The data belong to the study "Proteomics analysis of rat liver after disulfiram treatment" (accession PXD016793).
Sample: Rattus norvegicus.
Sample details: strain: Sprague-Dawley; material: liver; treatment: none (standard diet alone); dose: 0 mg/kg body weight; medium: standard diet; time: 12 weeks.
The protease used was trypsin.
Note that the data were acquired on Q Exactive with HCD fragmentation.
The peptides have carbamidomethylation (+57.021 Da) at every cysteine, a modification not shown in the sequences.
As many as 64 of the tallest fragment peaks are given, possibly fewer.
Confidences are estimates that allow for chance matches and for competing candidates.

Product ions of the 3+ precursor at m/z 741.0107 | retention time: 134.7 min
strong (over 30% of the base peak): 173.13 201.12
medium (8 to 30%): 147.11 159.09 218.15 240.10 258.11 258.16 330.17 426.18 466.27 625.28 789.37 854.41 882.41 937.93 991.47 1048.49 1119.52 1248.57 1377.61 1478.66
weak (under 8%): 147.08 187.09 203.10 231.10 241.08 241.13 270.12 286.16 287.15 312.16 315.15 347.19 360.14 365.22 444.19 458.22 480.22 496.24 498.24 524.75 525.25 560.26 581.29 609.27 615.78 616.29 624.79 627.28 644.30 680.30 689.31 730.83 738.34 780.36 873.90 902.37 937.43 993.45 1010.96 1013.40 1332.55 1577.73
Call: SLEQWVTEEAGHLCDTFAK
How sure: 99%
Next best: none
Precursor mass error: -2.5 ppm
Share of listed intensity explained: 91%
Cleavages seen: 16 of 18
Taxon: Rattus norvegicus
Neutral mass: 2220.010 Da
Residues whose order the peaks leave open: S1-L2, L13-C14
Labelled peaks:
ion	m/z
y1	147.11
immonium W	159.09
a2	173.13
b2	201.12
internal TE-CO	203.10
y2	218.15
internal TE	231.10
internal EQ-H2O	240.10
internal EQ	258.11
internal WV-CO	258.16
internal WV	286.16
internal QW-CO	287.15
b3-H2O	312.16
internal QW	315.15
b3	330.17
internal TEE	360.14
y3	365.22
internal EQW-H2O	426.18
internal EQW	444.19
b4	458.22
y4	466.27
y8++	496.24
y9++	524.75
y9++ isotope	525.25
y10++	560.26
y5	581.29
y11-H2O++	615.78
y11++	624.79
y11++ isotope	625.28
b5-NH3	627.28
b5	644.30
y12-H2O++	680.30
y12++	689.31
y13-H2O++	730.83
y14-H2O++	780.36
y14++	789.37
y7	854.41
y15-NH3++	873.90
y15++	882.41
y16-H2O++	937.43
y16-NH3++	937.93
y8	991.47
y17++	1010.96
y9	1048.49
y10	1119.52
y11	1248.57
y12	1377.61
y13	1478.66
y14	1577.73